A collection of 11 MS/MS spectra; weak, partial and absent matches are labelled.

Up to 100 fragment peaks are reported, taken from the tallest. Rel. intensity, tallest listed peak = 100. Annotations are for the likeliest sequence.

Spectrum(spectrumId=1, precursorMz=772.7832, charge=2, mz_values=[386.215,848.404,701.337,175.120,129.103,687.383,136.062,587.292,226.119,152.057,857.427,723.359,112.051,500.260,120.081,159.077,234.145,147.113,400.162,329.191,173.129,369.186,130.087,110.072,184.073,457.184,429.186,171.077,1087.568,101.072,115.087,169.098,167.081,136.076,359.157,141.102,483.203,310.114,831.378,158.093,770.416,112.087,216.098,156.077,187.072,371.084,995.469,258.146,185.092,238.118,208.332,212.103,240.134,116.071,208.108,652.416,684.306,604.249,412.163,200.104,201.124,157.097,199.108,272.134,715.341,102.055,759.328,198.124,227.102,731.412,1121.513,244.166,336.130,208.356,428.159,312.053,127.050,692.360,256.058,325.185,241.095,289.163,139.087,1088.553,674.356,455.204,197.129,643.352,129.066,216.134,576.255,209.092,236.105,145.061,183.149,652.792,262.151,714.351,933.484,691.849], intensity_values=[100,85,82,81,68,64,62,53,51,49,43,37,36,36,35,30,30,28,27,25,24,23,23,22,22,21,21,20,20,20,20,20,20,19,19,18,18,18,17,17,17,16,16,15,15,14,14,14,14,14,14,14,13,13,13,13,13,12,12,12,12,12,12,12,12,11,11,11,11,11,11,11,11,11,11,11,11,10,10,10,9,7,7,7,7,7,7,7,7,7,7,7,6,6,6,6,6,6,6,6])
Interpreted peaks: {"imm R-NH3": 112.087, "imm F": 120.081, "y1-NH3": 158.093, "b2-H3PO4": 171.077, "y1": 175.120, "y2-NH3": 272.134, "y2": 289.163, "y3-NH3": 369.186, "y3": 386.215, "y4": 500.260, "y5": 587.292, "y6-NH3": 684.306, "y6": 701.337, "y7-NH3": 831.378, "y7": 848.404, "y8": 995.469, "y10-H3PO4": 1121.513}
Peptide candidates:
1) TS[+79.9663]GGS[+79.9663]FFNSNPNR (0.85)
2) T[+79.9663]SGGS[+79.9663]FFNSNPNR (0.10)
Localization is not certain.
Elemental formula: C58H87N19O27P2
Share of listed intensity explained: 30%

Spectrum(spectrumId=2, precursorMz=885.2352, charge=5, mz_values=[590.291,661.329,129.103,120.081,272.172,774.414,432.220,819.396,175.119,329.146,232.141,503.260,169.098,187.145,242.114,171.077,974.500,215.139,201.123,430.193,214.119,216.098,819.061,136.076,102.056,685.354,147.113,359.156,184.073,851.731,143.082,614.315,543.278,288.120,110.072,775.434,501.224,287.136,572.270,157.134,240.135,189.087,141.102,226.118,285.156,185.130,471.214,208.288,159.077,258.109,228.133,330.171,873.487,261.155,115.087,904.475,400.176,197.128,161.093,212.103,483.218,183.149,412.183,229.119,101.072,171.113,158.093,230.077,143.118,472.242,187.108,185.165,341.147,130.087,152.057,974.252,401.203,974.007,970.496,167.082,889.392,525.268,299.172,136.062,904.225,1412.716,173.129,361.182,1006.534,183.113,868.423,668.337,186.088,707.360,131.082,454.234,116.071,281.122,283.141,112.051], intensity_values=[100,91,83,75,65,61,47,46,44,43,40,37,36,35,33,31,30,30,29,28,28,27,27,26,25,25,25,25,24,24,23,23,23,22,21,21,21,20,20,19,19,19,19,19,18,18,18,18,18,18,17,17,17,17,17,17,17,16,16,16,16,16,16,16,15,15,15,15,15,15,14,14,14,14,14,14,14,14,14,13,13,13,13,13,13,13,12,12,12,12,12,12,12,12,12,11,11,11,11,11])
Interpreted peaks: no ion series assigned
Peptide candidates: unknown

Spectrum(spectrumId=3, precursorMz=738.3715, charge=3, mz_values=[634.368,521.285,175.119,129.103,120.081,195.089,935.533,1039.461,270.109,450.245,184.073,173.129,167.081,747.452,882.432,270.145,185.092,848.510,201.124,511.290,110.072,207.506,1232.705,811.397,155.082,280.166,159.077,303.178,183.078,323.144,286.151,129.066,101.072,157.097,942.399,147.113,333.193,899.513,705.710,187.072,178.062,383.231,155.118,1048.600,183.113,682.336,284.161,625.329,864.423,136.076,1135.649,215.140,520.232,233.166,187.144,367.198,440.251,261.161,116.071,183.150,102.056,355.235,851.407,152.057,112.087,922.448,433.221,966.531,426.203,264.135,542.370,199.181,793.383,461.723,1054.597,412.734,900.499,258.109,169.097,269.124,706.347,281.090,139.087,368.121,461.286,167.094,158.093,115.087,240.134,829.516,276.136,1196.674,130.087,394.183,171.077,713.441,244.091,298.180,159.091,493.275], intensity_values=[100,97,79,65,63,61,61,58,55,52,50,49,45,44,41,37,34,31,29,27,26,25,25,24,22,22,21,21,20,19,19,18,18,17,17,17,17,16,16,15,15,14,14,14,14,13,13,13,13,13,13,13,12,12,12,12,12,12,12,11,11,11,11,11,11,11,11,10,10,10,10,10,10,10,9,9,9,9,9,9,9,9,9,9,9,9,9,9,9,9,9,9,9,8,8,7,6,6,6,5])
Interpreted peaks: no ion series assigned
Peptide candidates: no reliable match

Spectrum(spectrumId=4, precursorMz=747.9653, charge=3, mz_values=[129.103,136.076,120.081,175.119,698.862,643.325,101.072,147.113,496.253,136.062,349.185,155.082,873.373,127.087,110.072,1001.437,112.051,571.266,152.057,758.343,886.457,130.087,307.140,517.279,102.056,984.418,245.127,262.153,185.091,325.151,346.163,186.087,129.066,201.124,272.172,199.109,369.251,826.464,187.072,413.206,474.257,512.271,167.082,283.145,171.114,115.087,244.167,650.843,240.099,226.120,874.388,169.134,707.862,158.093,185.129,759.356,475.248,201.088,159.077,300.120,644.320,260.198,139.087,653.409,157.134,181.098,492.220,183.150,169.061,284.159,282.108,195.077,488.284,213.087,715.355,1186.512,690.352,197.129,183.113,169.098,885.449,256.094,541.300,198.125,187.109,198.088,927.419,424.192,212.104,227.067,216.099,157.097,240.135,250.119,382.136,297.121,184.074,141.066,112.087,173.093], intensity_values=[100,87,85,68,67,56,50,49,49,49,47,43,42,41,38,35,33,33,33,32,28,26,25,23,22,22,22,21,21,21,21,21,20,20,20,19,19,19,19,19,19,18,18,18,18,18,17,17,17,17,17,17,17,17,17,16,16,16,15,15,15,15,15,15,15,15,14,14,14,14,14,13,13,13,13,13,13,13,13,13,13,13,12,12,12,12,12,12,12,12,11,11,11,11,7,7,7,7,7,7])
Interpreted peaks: {"imm Q": 101.072, "imm R-NH3": 112.087, "imm F": 120.081, "a2": 127.087, "b2": 155.082, "y1-NH3": 158.093, "y1": 175.119, "y2-NH3": 245.127, "y2": 262.153, "b4-H3PO4": 325.151, "y3": 349.185, "y8-H2O²⁺": 492.220, "y4": 496.253, "y5": 643.325, "y5 M+1": 644.320, "y6": 758.343, "y6 M+1": 759.356, "y7": 873.373, "y7 M+1": 874.388, "y8-NH3": 984.418, "y8": 1001.437, "y10": 1186.512}
Peptide candidates:
1) GPST[+79.9663]PLS[+79.9663]QQGQQDDFFSSR (0.55)
2) GPS[+79.9663]TPLS[+79.9663]QQGQQDDFFSSR (0.35)
3) GPS[+79.9663]T[+79.9663]PLSQQGQQDDFFSSR (0.05)
Localization is not certain.

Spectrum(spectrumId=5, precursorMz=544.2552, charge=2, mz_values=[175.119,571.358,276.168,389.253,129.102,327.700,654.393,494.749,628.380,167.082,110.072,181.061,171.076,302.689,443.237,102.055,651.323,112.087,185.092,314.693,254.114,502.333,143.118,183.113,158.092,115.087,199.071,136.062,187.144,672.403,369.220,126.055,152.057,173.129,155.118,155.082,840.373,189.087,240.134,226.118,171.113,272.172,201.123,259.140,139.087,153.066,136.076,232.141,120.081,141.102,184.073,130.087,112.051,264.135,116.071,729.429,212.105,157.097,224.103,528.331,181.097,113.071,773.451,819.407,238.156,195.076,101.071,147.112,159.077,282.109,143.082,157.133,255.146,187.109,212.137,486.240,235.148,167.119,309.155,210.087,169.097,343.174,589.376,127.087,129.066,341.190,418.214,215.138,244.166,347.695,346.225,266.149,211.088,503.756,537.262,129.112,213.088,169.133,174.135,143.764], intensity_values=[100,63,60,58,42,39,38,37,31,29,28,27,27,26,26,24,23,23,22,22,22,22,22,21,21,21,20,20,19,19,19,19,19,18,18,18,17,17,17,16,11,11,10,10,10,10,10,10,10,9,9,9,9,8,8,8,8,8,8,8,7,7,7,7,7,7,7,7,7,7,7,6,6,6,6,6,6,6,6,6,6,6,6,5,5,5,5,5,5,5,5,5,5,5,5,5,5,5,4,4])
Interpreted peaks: {"a1": 102.055, "imm R-NH3": 112.087, "imm R": 129.112, "y1-NH3": 158.092, "y1": 175.119, "a2": 189.087, "b2-H2O": 199.071, "y2-NH3": 259.140, "y2": 276.168, "y3": 389.253, "y4": 502.333, "y5-H3PO4": 571.358, "y5-H2O": 651.323, "y6-H3PO4": 672.403, "y7-H3PO4": 773.451}
Peptide candidates:
1) ESTTS[+79.9663]LITR (0.75)
2) ESTT[+79.9663]SLITR (0.20)
Localization is not certain.

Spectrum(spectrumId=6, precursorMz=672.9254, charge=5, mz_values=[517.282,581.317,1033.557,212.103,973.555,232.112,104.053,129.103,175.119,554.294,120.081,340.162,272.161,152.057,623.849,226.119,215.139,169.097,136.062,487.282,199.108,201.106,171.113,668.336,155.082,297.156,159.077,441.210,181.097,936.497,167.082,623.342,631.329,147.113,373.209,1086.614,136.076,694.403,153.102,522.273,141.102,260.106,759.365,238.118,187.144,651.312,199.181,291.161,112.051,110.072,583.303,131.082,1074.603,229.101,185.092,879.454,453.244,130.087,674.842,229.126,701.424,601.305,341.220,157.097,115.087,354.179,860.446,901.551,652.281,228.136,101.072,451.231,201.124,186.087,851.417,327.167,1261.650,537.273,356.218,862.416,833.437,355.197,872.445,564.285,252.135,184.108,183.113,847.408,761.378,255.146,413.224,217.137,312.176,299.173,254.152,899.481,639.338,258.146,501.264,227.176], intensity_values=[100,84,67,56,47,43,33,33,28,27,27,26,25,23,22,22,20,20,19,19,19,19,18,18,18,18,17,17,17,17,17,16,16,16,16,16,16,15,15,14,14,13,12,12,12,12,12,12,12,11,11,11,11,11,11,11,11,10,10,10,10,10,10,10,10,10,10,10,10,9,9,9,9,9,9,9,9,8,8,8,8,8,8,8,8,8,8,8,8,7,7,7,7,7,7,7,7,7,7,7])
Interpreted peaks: no ion series assigned
Peptide candidates: not identified

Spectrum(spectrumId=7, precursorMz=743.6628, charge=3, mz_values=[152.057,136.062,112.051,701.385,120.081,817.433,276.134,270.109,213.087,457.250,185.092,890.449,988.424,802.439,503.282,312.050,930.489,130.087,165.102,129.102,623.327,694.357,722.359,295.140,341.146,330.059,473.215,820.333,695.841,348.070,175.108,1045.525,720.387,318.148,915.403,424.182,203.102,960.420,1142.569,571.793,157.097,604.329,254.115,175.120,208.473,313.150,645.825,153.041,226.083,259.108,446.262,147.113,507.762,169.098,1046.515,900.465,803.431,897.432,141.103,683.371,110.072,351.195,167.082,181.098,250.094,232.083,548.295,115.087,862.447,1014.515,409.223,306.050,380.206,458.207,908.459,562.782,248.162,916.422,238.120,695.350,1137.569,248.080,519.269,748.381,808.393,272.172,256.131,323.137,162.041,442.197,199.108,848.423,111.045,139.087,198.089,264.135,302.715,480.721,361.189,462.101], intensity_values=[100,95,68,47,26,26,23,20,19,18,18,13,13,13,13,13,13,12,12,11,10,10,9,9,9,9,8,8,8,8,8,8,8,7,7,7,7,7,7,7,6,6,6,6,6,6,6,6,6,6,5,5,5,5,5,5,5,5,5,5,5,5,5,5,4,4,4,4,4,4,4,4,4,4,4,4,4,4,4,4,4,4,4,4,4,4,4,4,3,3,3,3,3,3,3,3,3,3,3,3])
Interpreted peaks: no ion series assigned
Peptide candidates: unidentified

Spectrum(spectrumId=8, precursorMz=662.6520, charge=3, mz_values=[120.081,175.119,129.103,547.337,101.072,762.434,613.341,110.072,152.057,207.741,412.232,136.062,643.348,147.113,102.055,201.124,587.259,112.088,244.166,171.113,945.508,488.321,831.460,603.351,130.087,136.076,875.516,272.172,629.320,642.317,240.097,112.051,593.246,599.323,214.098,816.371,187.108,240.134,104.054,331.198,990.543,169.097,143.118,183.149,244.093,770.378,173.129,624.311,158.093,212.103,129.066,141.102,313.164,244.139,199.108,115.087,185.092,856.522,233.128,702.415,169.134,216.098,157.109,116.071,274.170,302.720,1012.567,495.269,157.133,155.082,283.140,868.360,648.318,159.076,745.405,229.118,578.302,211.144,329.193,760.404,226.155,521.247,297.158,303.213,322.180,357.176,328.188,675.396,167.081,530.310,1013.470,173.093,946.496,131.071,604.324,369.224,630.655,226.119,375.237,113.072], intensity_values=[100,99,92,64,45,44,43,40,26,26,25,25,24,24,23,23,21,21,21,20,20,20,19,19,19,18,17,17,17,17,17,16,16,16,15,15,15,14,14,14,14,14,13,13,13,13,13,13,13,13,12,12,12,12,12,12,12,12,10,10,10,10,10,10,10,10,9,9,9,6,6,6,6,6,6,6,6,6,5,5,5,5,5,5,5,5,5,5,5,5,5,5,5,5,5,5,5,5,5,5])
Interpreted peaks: {"imm Q": 101.072, "imm E": 102.055, "imm R-NH3": 112.088, "imm F": 120.081, "y1-H2O": 157.109, "y1-NH3": 158.093, "y1": 175.119, "b2": 244.139, "y4²⁺": 274.170, "y2": 303.213, "b3-H3PO4": 313.164, "QDL internal": 357.176, "b4-H3PO4": 412.232, "y4-NH3": 530.310, "y4": 547.337, "b5-H2O": 593.246, "b6-H3PO4": 642.317, "y5": 675.396, "y6-NH3": 745.405, "y6": 762.434, "b7-H3PO4": 770.378, "b7": 868.360, "y7": 875.516, "y8": 990.543, "b9-H3PO4": 1013.470}
Peptide candidates:
1) RSS[+79.9663]VTEQQDLSQPFKR (0.80)
2) RS[+79.9663]SVTEQQDLSQPFKR (0.15)
Localization is not certain.

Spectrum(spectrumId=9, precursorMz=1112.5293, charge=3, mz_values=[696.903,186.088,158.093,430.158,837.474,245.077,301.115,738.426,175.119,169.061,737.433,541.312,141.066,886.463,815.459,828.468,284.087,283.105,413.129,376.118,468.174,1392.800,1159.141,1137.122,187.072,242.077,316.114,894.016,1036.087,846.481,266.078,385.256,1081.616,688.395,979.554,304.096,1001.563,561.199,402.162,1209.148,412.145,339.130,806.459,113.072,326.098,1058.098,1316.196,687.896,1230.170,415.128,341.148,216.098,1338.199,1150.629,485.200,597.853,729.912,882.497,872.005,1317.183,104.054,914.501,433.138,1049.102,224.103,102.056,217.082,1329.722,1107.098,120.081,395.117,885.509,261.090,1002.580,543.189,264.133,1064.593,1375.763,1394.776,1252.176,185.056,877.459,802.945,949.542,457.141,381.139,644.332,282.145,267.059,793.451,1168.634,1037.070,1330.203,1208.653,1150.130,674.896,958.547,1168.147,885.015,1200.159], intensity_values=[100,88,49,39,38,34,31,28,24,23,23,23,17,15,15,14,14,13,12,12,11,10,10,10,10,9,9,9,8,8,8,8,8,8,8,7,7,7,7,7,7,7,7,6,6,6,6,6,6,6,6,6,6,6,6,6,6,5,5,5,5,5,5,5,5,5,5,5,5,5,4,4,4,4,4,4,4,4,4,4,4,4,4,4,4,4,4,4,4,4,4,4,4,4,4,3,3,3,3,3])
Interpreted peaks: no ion series assigned
Peptide candidates: no peptide assigned

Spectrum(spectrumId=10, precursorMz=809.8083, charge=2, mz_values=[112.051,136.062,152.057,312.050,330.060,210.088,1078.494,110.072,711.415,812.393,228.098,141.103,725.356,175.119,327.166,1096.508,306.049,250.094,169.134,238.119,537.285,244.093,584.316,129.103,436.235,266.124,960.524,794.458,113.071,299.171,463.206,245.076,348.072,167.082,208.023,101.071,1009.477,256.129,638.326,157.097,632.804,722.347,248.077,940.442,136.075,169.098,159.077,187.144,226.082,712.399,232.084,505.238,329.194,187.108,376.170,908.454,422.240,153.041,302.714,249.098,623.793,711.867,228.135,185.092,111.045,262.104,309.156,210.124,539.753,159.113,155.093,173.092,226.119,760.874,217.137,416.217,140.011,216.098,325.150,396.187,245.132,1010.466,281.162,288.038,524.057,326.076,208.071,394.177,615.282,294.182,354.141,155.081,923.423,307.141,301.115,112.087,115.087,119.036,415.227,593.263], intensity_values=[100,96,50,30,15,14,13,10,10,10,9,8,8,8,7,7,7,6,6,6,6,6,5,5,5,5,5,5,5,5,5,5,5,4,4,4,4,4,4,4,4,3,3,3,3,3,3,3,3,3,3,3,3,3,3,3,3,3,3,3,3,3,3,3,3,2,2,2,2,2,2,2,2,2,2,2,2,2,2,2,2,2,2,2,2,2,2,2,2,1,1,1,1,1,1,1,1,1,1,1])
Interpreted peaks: no ion series assigned
Peptide candidates: unassigned

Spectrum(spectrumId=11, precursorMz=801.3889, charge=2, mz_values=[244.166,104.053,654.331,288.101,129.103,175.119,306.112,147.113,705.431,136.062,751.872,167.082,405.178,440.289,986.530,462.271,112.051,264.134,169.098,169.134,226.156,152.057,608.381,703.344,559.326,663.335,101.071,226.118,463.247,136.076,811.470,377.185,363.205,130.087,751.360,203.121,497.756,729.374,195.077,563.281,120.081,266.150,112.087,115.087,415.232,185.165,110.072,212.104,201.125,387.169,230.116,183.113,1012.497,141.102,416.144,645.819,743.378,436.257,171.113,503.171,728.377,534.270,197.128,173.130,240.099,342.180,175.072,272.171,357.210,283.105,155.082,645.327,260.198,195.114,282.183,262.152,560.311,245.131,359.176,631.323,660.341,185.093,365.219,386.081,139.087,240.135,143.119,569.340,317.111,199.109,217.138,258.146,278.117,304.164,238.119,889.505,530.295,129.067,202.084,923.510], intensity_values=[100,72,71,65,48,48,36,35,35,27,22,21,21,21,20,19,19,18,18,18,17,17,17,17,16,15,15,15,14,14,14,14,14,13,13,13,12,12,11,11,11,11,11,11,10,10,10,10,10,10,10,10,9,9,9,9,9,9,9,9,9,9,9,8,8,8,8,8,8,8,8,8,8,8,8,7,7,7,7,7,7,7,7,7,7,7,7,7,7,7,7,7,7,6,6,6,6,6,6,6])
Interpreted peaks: {"imm M": 104.053, "y1-H2O": 129.103, "y1-NH3": 130.087, "y1": 147.113, "b2": 175.072, "y2-H2O": 226.156, "y2": 244.166, "PPA internal": 266.150, "a3": 278.117, "b3-H2O": 288.101, "b3": 306.112, "PPPA internal": 363.205, "PAPV internal": 365.219, "a4": 377.185, "b4-H2O": 387.169, "b4": 405.178, "y9-H3PO4²⁺": 436.257, "y4": 440.289, "PPAPV internal": 462.271, "PPPAPV internal": 559.326, "y6": 608.381, "y7": 705.431, "y10-H3PO4": 986.530}
Peptide candidates:
1) SSMVIDS[+79.9663]PPPAPVPK (0.99)
Elemental formula: C68H113N16O24PS
Share of listed intensity explained: 41%

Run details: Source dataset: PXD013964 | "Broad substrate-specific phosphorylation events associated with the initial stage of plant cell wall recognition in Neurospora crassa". Source organism: Neurospora crassa. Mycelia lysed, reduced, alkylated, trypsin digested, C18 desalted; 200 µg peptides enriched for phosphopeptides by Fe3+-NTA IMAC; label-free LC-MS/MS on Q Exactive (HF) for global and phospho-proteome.